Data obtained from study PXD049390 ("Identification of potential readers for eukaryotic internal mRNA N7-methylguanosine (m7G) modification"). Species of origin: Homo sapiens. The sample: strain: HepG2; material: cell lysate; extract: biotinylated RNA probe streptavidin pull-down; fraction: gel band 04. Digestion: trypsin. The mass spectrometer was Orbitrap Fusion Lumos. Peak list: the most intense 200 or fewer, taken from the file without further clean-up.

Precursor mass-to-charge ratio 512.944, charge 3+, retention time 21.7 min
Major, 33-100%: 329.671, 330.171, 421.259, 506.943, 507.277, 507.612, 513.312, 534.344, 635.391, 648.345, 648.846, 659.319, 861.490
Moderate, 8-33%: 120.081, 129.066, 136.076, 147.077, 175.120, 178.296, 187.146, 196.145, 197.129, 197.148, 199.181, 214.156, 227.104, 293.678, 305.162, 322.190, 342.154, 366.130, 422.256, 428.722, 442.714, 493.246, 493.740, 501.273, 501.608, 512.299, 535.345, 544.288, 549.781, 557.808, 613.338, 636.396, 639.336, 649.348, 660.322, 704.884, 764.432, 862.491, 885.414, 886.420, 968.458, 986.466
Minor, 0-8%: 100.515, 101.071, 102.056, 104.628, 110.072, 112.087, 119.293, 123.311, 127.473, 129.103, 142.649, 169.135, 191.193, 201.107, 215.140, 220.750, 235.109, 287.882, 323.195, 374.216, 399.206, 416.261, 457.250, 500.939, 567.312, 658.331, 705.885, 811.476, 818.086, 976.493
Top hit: QIYRDPETLVFR
Confidence: 99%
Alternative assignments: none
PTMs: none | Explained intensity: 75% | Source protein: TATA box-binding protein-associated factor RNA polymerase I subunit C (TAF1C, Q15572) | Location: 372-383 | Species: Homo sapiens | Neutral mass: 1535.810 Da | Stretches of unproven order: Y3-D5
Explained peaks:
175.12 → y1
322.19 → y2
421.26 → y3
534.34 → y4
635.39 → y5
764.43 → y6
861.49 → y7
648.35 → y10^2
704.88 → y11^2
305.16 → y2-NH3
557.81 → y9-H2O^2
639.34 → y10-H2O^2
544.29 → b4-NH3
658.33 → b5-H2O
659.32 → b5-NH3
329.67 → b5-H2O^2
885.41 → b7-NH3
442.71 → b7-H2O^2
986.47 → b8-NH3
493.25 → b8-H2O^2
493.74 → b8-NH3^2
549.78 → b9-H2O^2
101.07 → a1
214.16 → a2
506.94 → parent-H2O^3
187.15 → int(TL-CO)
197.13 → int(TL-H2O)
215.14 → int(TL)
227.10 → int(PE)
102.06 → imm(E)
112.09 → imm(R-NH3)
120.08 → imm(F)
136.08 → imm(Y)
323.20 → y2 M+1
330.17 → b5-H2O^2 M+1
507.28 → parent-H2O^3 M+1
507.61 → parent-H2O^3 M+2
535.35 → y4 M+1
636.40 → y5 M+1
648.85 → y10^2 M+1
649.35 → y10^2 M+2
660.32 → b5-NH3 M+1
862.49 → y7 M+1
886.42 → b7-NH3 M+1